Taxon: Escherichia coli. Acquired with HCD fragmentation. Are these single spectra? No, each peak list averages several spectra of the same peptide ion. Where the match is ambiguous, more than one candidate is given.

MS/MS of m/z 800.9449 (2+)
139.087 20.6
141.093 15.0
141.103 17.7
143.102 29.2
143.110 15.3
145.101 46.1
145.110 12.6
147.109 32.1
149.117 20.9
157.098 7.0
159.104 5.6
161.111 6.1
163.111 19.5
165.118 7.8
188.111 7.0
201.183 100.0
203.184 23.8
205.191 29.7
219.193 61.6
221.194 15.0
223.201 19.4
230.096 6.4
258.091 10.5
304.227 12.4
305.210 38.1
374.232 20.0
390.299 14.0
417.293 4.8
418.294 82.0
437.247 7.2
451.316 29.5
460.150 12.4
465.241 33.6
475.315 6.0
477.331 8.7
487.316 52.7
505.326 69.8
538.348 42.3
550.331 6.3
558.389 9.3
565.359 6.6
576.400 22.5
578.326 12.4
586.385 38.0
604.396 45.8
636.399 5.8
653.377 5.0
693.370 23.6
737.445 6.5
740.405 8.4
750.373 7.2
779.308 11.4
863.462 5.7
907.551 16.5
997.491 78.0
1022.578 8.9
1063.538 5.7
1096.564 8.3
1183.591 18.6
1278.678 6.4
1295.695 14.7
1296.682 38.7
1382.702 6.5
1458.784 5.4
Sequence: (itraq8)-LSVPC(cam)SDSK(itraq8)
Estimated confidence: 0.99
Formula: C54[13C]14H117N17[15N]2O22S | Intensity explained: 42% | Bonds covered: 7 of 8 | Protein: Chaperonin GroEL (groEL, P0A6F5) | Residues: 134-142 | Order taken from the database: P4-C5
Annotated peaks: 418.294 b1+; 997.491 y6+; 505.326 b2+; 487.316 b2-H2O+; 604.396 b3+; 538.348 y2+; 305.210 intact tag; 586.385 b3-H2O+; 451.316 y1+; 576.400 a3+; 1183.591 y8+; 390.299 a1+; 460.150 internal PC(cam)SD; 477.331 a2+; 740.405 y4+; 1096.564 y7+; 1063.538 b7+; 653.377 y3+